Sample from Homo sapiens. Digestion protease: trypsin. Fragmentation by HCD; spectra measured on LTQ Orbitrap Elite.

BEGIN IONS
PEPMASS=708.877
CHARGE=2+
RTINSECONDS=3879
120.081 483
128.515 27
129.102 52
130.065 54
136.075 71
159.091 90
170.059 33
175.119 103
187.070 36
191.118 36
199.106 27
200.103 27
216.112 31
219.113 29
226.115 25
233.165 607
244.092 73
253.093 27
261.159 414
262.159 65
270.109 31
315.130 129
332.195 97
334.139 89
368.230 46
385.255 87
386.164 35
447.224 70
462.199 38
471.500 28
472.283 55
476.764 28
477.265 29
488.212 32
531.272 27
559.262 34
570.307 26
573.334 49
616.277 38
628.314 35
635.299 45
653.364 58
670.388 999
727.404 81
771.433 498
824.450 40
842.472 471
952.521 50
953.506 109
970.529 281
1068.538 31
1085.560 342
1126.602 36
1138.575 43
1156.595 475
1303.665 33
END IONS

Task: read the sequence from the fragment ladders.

The precursor has m/z 708.877 and charge 2+, which gives a neutral mass of 1415.739 Da.

y series read C-terminus first; origin at water plus a proton (19.018):
y1 175.119: +156.101 = R
y3 385.255: +210.136 = possibly L/I + P
y4 472.283: +87.028 = S
y5 573.334: +101.051 = T
y6 670.388: +97.054 = P
y7 771.433: +101.045 = T
y8 842.472: +71.039 = A
y9 970.529: +128.057 = Q
y10 1085.560: +115.031 = D
y11 1156.595: +71.035 = A
y12 1303.665: +147.070 = F
Gap from the last y ion to MH+: 113.08 = L/I

b ions read from the N-terminal end; the starting point is a proton (1.007):
b2 261.159: +260.152 = possibly F + L/I
b3 332.195: +71.036 = A
b4 447.224: +115.029 = D

Reading, N- to C-terminus: LFADQATPTS[210.136 Da]R (unresolved stretches are given as masses). Each L may be isoleucine.

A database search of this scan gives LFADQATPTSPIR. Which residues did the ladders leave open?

- PI: calculated 210.137, observed 210.136
Calculated mass 1415.741 Da; observed 1415.739 Da.

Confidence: 99%
Assigned peaks: 120.081 [imm. F], 175.119 [y1], 187.070 [internal AD], 191.118 [internal FA-28], 199.106 [internal TP], 200.103 [internal QA], 219.113 [internal FA], 233.165 [a2], 244.092 [internal DQ], 261.159 [b2], 315.130 [internal ADQ], 332.195 [b3], 334.139 [internal FAD], 368.230 [y3-17], 385.255 [y3], 386.164 [internal ADQA], 447.224 [b4], 462.199 [internal FADQ], 472.283 [y4], 476.764 [y9-18^2], 477.265 [y9-18^2 iso1], 573.334 [y5], 628.314 [b6-18], 653.364 [y6-17], 670.388 [y6], 771.433 [y7], 842.472 [y8], 952.521 [y9-18], 953.506 [y9-17], 970.529 [y9], 1068.538 [y10-17], 1085.560 [y10], 1138.575 [y11-18], 1156.595 [y11], 1303.665 [y12]